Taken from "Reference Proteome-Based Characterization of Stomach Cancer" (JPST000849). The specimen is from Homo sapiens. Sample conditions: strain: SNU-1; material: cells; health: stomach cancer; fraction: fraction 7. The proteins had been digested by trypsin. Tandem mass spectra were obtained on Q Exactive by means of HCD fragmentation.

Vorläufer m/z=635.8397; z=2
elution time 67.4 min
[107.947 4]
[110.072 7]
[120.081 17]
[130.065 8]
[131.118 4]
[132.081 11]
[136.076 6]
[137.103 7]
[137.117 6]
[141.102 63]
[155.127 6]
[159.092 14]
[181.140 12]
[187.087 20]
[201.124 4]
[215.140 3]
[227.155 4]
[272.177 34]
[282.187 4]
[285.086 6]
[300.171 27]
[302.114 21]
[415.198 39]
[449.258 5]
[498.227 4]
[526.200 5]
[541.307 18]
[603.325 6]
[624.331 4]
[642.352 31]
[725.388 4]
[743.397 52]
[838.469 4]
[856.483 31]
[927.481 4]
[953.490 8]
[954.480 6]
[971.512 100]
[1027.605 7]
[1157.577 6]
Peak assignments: 181.140 is y1 +R[Label:13C(6)], 282.187 is y2 +T, 541.307 is y5 +GTT, 642.352 is y6 +T, 743.397 is y7 +T, 856.483 is y8 +L, 971.512 is y9 +D, 300.171 is b2 +LW, 415.198 is b3 +D, 725.388 is y7-H2O, 838.469 is y8-H2O, 954.480 is y9-NH3, 272.177 is a2, 215.140 is internal LT, 302.114 is internal WD, 159.092 is imm W
Sequences that fit:
1. LWDLTTGTTTR[Label:13C(6)] [99%]
PTMs: a heavy SILAC label on R11
Error: -0.9 ppm
Matched intensity: 64%
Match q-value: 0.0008